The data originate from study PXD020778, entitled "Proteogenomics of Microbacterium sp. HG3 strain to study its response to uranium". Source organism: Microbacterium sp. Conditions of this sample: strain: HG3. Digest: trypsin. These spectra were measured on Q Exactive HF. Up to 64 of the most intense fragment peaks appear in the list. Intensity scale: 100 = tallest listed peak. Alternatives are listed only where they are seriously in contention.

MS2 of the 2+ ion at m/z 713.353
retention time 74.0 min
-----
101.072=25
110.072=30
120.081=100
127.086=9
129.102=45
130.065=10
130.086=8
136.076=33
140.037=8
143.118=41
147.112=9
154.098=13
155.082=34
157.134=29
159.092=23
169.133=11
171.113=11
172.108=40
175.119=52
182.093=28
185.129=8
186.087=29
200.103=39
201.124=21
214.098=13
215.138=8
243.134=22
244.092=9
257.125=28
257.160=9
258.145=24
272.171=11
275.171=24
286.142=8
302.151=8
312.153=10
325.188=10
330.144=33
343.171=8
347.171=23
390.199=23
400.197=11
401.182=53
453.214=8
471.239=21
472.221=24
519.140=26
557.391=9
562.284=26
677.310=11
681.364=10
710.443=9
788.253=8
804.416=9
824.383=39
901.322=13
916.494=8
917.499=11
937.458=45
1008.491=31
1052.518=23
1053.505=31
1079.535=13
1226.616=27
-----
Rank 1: QAFAALFDTADQK (prob. 99%)
Modifications: none; Formula: C64H96N16O21; Calculated mass: 1424.6936 Da; Bonds covered: 10 of 12; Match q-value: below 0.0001; Residues whose order the peaks leave open: Q1-A2, T9-A10
Peak assignments: 101.07 = a1, 120.08 = immonium F, 129.10 = y1-H2O, 130.09 = y1-NH3, 147.11 = y1, 157.13 = int. AL-CO, 172.11 = a2, 182.09 = b2-H2O, 185.13 = int. AL, 200.10 = b2, 244.09 = int. DQ, 257.16 = y2-H2O, 258.15 = y2-NH3, 275.17 = y2, 330.14 = b3-NH3, 347.17 = b3, 390.20 = y3, 400.20 = b4-H2O, 401.18 = b4-NH3, 471.24 = b5-H2O, 472.22 = b5-NH3, 562.28 = y5, 677.31 = y6, 824.38 = y7, 937.46 = y8, 1008.49 = y9, 1079.54 = y10, 1226.62 = y11